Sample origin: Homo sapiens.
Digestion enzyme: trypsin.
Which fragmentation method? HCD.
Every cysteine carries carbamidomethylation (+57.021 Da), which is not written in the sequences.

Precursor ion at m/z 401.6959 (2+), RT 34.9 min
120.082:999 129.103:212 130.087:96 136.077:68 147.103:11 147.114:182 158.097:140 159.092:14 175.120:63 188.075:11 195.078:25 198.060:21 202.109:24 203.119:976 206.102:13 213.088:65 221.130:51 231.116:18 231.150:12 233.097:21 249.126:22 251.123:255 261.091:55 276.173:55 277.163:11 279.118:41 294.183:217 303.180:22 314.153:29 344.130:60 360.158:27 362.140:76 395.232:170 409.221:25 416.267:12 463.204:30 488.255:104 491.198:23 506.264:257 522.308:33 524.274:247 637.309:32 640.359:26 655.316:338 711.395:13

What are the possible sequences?
- FMETFK (prob. 99%)

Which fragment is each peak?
[(120.082, "F immonium"), (129.103, "y(1)-H2O"), (130.087, "y(1)-NH3"), (147.114, "y(1)"), (221.130, "int TF-CO"), (231.116, "int TF-H2O"), (233.097, "int ME-CO"), (249.126, "int TF"), (251.123, "a(2)"), (261.091, "int ME"), (276.173, "y(2)-H2O"), (279.118, "b(2)"), (294.183, "y(2)"), (344.130, "int MET-H2O"), (362.140, "int MET"), (395.232, "y(3)"), (491.198, "b(4)-H2O"), (506.264, "y(4)-H2O"), (524.274, "y(4)"), (637.309, "y(5)-H2O"), (655.316, "y(5)")]

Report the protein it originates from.
SURP and G-patch domain-containing protein 1 (SUGP1, Q8IWZ8), residues 537 to 542.

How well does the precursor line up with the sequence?
With a calculated m/z of 401.6938, the error comes to +5.1 ppm.

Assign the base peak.
The identity of the m/z 120.082 peak is F immonium: the immonium ion of phenylalanine.